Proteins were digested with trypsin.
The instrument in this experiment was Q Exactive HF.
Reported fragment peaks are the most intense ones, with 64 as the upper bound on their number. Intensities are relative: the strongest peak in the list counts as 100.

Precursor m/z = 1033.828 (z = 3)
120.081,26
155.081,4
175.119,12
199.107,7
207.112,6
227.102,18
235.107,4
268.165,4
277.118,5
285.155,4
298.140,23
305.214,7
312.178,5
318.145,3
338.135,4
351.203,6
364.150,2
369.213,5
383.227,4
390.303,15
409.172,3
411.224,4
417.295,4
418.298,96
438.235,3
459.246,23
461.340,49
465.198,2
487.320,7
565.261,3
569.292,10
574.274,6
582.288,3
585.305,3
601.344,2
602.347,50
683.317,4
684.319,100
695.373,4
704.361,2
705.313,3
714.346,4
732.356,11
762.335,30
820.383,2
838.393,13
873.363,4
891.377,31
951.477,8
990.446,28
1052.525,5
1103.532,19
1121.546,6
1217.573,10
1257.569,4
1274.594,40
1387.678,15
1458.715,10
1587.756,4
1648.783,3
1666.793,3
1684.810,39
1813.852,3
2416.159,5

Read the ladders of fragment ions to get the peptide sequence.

The uncharged mass of the precursor at m/z 1033.828 (3+) is 3098.462 Da.

y ions read from the C-terminal end; the starting point is water plus a proton (19.018):
y1 175.119: +156.101 = R
y2 312.178: +137.059 = H
y3 459.246: +147.068 = F
y4 574.274: +115.028 = D
y5 705.313: +131.039 = M
y6 762.335: +57.022 = G
y7 891.377: +129.042 = E
y8 990.446: +99.069 = V
y9 1103.532: +113.086 = L/I
y10 1217.573: +114.041 = N
y11 1274.594: +57.021 = G
y12 1387.678: +113.084 = L/I
y13 1458.715: +71.037 = A
y14 1587.756: +129.041 = E
y15 1684.810: +97.054 = P
y16 1813.852: +129.042 = E
y? 2416.159: +602.307 = a gap, left open
Beyond the last y ion, up to the whole peptide (MH+): 683.31 = a gap, left open

b ladder (N-terminus first), start = proton (1.007):
b1 418.298: +417.291 = L/I with the terminal +304.21
b2 569.292: +150.994 = C(+47.98)
b3 684.319: +115.027 = D
b5 838.393: +154.074 = possibly G + P
b6 951.477: +113.084 = L/I
b7 1052.525: +101.048 = T

From b 1052.525, y 1813.852 and the neutral mass: 234.10 = possibly A + Y, or F + S, or H + P

These singly charged ions give only part of the sequence: [TMTpro]-LC[Trioxidation]D[154.074]LT[234.10]EPEALGNLVEGMDFHR. L is written for L/I.

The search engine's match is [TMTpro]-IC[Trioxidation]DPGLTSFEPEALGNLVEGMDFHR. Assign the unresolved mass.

PG weighs 154.074, for the gap of 154.074.
SF weighs 234.100, for the gap of 234.10.
The whole peptide comes to 3098.465 Da, against 3098.462 measured.

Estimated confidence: 0.90
Explained peaks: 175.12 y1 +R | 312.18 y2 +H | 459.25 y3 +F | 574.27 y4 +D | 705.31 y5 +M | 762.34 y6 +G | 891.38 y7 +E | 990.45 y8 +V | 1103.53 y9 +L | 1217.57 y10 +N | 1274.59 y11 +G | 1387.68 y12 +L | 1458.72 y13 +A | 1587.76 y14 +E | 1684.81 y15 +P | 1813.85 y16 +E | 2416.16 y22 | 418.30 b1 +[TMTpro]-I | 569.29 b2 +C[Trioxidation] | 684.32 b3 +D | 838.39 b5 +PG | 951.48 b6 +L | 1052.53 b7 +T | 873.36 y7-H2O | 1257.57 y11-NH3 | 1666.79 y15-H2O | 820.38 b5-H2O | 1121.55 b8-H2O | 390.30 a1 | 155.08 internal PG | 199.11 internal EP-CO | 207.11 internal SF-CO | 227.10 internal EP | 235.11 internal SF | 268.17 internal PGL | 277.12 internal FE | 285.16 internal LGN | 298.14 internal PEA | 364.15 internal SFE | 369.21 internal PGLT | 411.22 internal PEAL | 465.20 internal TSFE | 582.29 internal PEALGN | 120.08 imm. F | 305.21 cleaved tag